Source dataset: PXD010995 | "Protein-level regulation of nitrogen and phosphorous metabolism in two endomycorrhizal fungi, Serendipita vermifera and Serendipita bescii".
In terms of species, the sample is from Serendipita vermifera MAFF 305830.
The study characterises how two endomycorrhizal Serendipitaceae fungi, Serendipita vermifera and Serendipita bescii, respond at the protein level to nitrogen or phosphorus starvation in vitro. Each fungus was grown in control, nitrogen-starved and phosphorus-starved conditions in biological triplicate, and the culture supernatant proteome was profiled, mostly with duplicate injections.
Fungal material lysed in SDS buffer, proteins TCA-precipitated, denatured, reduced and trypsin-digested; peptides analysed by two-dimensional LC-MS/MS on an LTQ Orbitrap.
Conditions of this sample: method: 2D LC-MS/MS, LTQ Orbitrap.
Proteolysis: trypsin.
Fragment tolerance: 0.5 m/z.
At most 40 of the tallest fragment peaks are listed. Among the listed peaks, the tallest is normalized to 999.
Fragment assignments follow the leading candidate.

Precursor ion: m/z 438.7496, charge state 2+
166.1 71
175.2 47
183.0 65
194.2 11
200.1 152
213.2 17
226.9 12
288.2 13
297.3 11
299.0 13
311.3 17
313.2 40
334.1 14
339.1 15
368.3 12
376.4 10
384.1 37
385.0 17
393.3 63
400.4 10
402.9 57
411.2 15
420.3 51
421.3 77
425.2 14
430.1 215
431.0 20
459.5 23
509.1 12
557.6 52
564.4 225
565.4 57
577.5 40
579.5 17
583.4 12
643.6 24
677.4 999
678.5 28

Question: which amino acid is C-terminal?
Arginine [R].

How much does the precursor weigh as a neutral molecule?
The value is 875.485 Da, the product of (m/z − 1.00728) and 2.

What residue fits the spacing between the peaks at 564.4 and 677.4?
The difference is 113.0, which corresponds to leucine or isoleucine (L/I), residue mass 113.1.

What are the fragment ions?
y(1) = 175.2, b(2)-NH3 = 183.0, b(2) = 200.1, b(3) = 313.2, prec-H2O++ = 430.1, y(4) = 564.4, y(4) isotope = 565.4, y(5) = 677.4, y(5) isotope = 678.5

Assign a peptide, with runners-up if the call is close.
AQLEFIR, probability 0.95

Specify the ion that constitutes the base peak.
m/z 677.4 is assigned as y(5), that is, the last 5 residues (LEFIR), charge 1+.

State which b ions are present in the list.
b2 and b3.